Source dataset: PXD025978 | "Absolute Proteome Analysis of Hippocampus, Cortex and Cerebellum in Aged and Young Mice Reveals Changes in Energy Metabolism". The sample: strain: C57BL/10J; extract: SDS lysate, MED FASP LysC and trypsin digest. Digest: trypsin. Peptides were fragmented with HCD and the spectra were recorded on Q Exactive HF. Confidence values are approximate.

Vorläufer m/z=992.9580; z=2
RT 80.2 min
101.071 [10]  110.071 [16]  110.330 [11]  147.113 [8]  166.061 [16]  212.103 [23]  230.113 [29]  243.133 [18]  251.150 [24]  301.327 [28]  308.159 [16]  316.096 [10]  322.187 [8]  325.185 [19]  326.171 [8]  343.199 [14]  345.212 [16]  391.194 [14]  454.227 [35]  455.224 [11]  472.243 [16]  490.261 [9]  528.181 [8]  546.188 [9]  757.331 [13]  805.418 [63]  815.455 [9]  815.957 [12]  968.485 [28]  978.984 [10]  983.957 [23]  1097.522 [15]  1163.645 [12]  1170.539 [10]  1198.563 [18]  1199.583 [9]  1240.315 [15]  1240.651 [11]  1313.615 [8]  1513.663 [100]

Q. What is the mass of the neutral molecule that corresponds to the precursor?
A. 1983.901 Da, obtained as 2 × (m/z − 1.00728).

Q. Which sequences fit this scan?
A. QTLEPCDTEYPAFVSER (prob. 90%)

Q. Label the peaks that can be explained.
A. 101.071: a1 | 212.103: b2-H2O | 230.113: b2 | 243.133: int LE | 316.096: int PCD | 325.185: b3-H2O | 326.171: b3-NH3 | 343.199: b3 | 391.194: y3 | 454.227: b4-H2O | 472.243: b4 | 490.261: y4 | 546.188: int PCDTE | 757.331: y13++ | 805.418: y7 | 968.485: y8 | 983.957: prec-H2O++ | 1097.522: y9 | 1198.563: y10 | 1313.615: y11 | 1513.663: y13

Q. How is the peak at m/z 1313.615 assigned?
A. m/z 1313.615 is assigned as y11, that is, the last 11 residues (DTEYPAFVSER), charge 1+.

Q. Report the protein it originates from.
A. Voltage-dependent calcium channel subunit alpha-2/delta-3 (Cacna2d3, Q9Z1L5), residues 964 to 980.